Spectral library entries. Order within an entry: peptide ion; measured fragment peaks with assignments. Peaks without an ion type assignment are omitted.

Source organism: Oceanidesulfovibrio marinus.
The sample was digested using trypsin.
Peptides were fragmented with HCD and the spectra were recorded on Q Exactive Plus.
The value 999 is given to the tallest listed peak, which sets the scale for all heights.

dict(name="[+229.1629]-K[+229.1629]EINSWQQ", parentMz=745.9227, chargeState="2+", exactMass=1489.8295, masses=np.array([101.071, 147.076, 159.091, 230.170, 257.124, 258.108, 275.134, 472.303, 515.818, 587.427, 600.352, 608.859, 672.887, 716.474, 736.917, 737.410, 943.598, 1030.633, 1188.718, 1216.712]), heights=np.array([86, 185, 74, 999, 214, 234, 135, 96, 275, 51, 54, 302, 729, 59, 66, 380, 79, 102, 56, 93]), annotation=["imm(Q)", "y1", "imm(W)", "whole tag", "y2-H2O", "y2-NH3", "y2", "b4++", "b5++", "b1", "b6-NH3++", "b6++", "b7++", "b2", "precursor-H2O++", "precursor-NH3++", "b4", "b5", "a6", "b6"])
Match probability: 99%